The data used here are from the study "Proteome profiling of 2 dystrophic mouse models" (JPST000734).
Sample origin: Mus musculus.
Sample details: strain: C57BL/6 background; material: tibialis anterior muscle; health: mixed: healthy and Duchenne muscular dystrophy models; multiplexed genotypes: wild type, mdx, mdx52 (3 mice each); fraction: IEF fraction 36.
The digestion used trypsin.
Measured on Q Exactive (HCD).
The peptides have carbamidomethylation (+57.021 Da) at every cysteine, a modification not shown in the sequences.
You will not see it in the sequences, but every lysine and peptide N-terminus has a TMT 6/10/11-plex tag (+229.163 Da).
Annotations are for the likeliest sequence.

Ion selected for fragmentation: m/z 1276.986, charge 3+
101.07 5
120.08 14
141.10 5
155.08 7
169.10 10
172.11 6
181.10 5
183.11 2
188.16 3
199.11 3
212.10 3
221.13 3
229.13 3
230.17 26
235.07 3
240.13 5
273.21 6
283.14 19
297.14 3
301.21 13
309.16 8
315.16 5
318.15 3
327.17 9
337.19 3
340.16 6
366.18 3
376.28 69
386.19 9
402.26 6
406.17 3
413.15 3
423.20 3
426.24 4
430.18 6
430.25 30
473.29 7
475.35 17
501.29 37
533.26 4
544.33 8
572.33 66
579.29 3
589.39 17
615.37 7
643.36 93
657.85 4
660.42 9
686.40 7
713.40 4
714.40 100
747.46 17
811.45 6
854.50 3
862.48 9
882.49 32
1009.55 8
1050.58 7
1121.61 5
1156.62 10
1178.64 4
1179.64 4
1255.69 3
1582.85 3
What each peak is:
m/z 714.40: b6
m/z 643.36: b5
m/z 376.28: y1
m/z 572.33: b4
m/z 501.29: b3
m/z 882.49: b8
m/z 430.25: b2
m/z 230.17: tag ion
m/z 747.46: y5
m/z 475.35: y2
m/z 589.39: y3
m/z 120.08: imm(F)
m/z 301.21: b1
m/z 169.10: internal AP
m/z 1156.62: y8
m/z 862.48: y6
m/z 327.17: internal PTQ
m/z 660.42: y4
m/z 309.16: internal PTQ-H2O
m/z 544.33: a4
m/z 1009.55: y7
m/z 615.37: a5
m/z 686.40: a6
m/z 473.29: a3
m/z 1050.58: b10
m/z 811.45: b7
m/z 273.21: a1
m/z 430.18: internal P(+15.99)GQM
m/z 402.26: a2
m/z 1121.61: b11
m/z 181.10: internal PT-H2O
m/z 240.13: internal AAP
m/z 101.07: imm(Q)
m/z 141.10: internal AP-CO
m/z 426.24: internal PTQV
m/z 1179.64: b12+i
m/z 1178.64: b12
m/z 854.50: a8
m/z 1255.69: y9
m/z 199.11: internal PT
m/z 337.19: internal APAP
ID: AEAAAAPAPAAGP(+15.99)GQMSFTFASPTQVFFDSANVK
Confidence: 0.65
Close rivals: AEAAAAPAPAAGPGQM(+15.99)SFTFASPTQVFFDSANVK - 0.30
The fragments leave the site open.
Taxon: Mus musculus
Measured neutral mass: 3827.936 Da